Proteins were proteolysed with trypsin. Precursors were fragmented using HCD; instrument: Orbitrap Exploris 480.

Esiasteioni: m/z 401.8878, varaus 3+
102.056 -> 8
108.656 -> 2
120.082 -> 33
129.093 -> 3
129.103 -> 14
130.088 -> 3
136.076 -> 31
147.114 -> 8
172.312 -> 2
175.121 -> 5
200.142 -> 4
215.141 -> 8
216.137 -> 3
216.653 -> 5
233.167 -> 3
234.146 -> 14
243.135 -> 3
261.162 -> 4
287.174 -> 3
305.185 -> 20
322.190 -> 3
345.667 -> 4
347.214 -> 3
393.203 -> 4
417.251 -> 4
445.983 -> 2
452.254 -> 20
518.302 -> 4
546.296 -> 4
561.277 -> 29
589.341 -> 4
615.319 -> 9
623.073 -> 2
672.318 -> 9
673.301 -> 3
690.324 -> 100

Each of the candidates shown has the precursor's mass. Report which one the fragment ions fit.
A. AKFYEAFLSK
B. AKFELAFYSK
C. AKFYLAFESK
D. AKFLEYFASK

Answer: D (AKFLEYFASK).

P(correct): 99%
Fragment ions: 102.06 imm. E, 120.08 imm. F, 129.10 y1-H2O, 130.09 y1-NH3, 136.08 imm. Y, 147.11 y1, 200.14 b2, 215.14 internal LE-CO, 216.14 y2-H2O, 233.17 internal FL-CO, 234.15 y2, 243.14 internal LE, 261.16 internal FL, 287.17 y3-H2O, 305.19 y3, 347.21 b3, 452.25 y4, 518.30 internal KFLE, 589.34 b5, 615.32 y5